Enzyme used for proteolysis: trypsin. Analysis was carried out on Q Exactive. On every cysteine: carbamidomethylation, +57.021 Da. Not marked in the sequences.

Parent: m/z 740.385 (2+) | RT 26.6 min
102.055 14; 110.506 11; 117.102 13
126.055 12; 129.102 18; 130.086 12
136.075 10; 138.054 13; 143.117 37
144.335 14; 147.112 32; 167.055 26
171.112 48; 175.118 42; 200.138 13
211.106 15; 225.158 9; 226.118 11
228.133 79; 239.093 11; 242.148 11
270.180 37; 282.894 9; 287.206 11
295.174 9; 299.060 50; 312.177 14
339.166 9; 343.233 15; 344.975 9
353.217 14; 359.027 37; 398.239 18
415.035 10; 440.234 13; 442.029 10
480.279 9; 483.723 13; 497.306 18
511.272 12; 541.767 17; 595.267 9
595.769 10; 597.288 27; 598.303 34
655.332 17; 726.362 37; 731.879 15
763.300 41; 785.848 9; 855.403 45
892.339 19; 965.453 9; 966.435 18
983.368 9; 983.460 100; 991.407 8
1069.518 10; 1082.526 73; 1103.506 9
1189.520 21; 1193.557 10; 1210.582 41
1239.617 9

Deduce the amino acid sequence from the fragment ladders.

A precursor at m/z 740.385 with charge 2+ means a neutral mass of 1478.755 Da.

y series from the C-terminal end, starting value H2O + H+ (19.018):
y1 175.118: +156.100 = R
y2 312.177: +137.059 = H
y3 440.234: +128.057 = Q
y4 511.272: +71.038 = A
y5 598.303: +87.031 = S
y6 726.362: +128.059 = Q
y7 855.403: +129.041 = E
y8 983.460: +128.057 = Q
y9 1082.526: +99.066 = V
y10 1210.582: +128.056 = Q
Subtract the last y ion from the whole peptide (MH+): 269.18 = a mass that would fit L/I + R

Starting from a proton (1.007), the b series reads from the N-terminus:
b2 171.112: +170.105 = a mass that would fit A + V, or G + L/I
b3 270.180: +99.068 = V
b4 398.239: +128.059 = Q
b5 497.306: +99.067 = V

Reading, N- to C-terminus: {170.105}VQVQEQSAQHR (unresolved stretches are given as masses).

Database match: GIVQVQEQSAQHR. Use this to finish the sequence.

170.105 Da is GI, whose residues add up to 170.106.
Calculated mass 1478.759 Da; observed 1478.755 Da.

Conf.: almost certain
Ion assignments: 102.055 immonium E; 143.117 a2; 171.112 b2; 175.118 y1; 200.138 VQ-CO internal; 228.133 VQ internal; 270.180 b3; 312.177 y2; 398.239 b4; 440.234 y3; 480.279 b5-NH3; 483.723 y8-NH3^2; 497.306 b5; 511.272 y4; 541.767 y9^2; 597.288 y10-NH3^2; 598.303 y5; 655.332 y11^2; 726.362 y6; 855.403 y7; 965.453 y8-H2O; 966.435 y8-NH3; 983.460 y8; 1082.526 y9; 1193.557 y10-NH3; 1210.582 y10